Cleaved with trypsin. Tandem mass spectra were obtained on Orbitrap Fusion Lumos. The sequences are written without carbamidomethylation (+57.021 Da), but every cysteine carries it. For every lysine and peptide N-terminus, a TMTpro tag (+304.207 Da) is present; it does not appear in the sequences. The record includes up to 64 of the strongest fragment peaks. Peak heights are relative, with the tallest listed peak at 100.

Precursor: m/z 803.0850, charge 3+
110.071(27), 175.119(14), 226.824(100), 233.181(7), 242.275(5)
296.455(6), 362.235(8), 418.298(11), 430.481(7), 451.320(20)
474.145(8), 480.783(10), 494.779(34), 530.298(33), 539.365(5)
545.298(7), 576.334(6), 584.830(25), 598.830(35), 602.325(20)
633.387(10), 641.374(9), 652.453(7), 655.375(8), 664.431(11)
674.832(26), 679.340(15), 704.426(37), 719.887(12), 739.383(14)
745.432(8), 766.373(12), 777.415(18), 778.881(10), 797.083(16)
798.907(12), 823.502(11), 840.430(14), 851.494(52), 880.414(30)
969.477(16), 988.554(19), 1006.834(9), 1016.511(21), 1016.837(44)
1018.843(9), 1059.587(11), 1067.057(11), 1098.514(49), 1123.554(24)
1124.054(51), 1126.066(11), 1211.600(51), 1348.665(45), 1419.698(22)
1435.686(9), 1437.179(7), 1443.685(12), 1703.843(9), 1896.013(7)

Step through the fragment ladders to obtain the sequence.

The 3+ precursor at m/z 803.0850 corresponds to a neutral mass of 2406.233 Da.

We read the y series from the C-terminus, starting from water plus a proton (19.018):
y1 175.119: +156.101 = R
y ion 545.298: +370.179 = an unassigned stretch
y ion 602.325: +57.027 = G
y ion 739.383: +137.058 = H
y ion 840.430: +101.047 = T
y ion 969.477: +129.047 = E
y ion 1098.514: +129.037 = E
y ion 1211.600: +113.086 = L/I
y ion 1348.665: +137.065 = H
y ion 1419.698: +71.033 = A
Beyond the last y ion, up to the whole peptide (MH+): 987.54 = an unassigned stretch

Beginning at a proton (1.007), read the b ions from the N-terminus:
b1 418.298: +417.291 = L/I with the terminal +304.21
b3 633.387: +215.089 = perhaps N + T, or Q + S (order unknown)
b4 704.426: +71.039 = A
b5 851.494: +147.068 = F
b6 988.554: +137.060 = H
b7 1059.587: +71.033 = A

Putting the steps together: L{215.089}AFHAHLEETHG{370.179}R. This is not a full sequence. L stands for leucine or isoleucine, which have the same mass.

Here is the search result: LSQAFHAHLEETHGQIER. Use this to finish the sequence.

SQ weighs 215.091, for the gap of 215.089.
QIE weighs 370.185, for the gap of 370.179.
The peptide's calculated mass is 2406.236 Da.

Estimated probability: 99%
Assigned peaks:
851.494	b5
1211.600	y10
1098.514	y9
1348.665	y11
704.426	b4
598.830	b8 2+
494.779	b6 2+
530.298	b7 2+
110.071	imm H
674.832	y11 2+
1419.698	y12
602.325	y5
988.554	b6
797.083	precursor-H2O 3+
969.477	y8
840.430	y7
739.383	y6
175.119	y1
719.887	b10 2+
1059.587	b7
418.298	b1
823.502	a5
633.387	b3
778.881	y13 2+
655.375	b9 2+
545.298	y4